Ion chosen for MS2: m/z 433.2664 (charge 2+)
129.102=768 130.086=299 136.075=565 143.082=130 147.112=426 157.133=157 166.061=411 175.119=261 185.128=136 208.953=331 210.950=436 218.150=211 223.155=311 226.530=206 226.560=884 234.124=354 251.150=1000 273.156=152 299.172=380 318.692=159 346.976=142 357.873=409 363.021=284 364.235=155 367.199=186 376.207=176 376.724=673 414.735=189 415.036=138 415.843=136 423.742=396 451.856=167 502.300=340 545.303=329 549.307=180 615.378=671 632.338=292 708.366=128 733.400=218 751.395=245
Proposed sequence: LHLANVAK
Reliability: 99%
Lower-ranked matches: none close
Elemental formula: C39H68N12O10 | Calculated mass: 864.5181 Da | Precursor mass error: +0.1 ppm | Intensity explained: 40% | Bonds covered: 5 of 7 | Order not shown by the fragments: A4-V6
Annotation:
ion	m/z
b2+	251.15
y1-H2O+	129.10
y7++	376.72
y6+	615.38
y1+	147.11
LAN internal	299.17
y5+	502.30
a2+	223.16
y1-NH3+	130.09
y2+	218.15
b3+	364.24

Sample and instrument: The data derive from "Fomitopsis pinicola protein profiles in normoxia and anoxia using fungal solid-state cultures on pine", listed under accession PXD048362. The sample was obtained from Fomitopsis pinicola. enzyme=trypsin. Instrument = Orbitrap Exploris 480.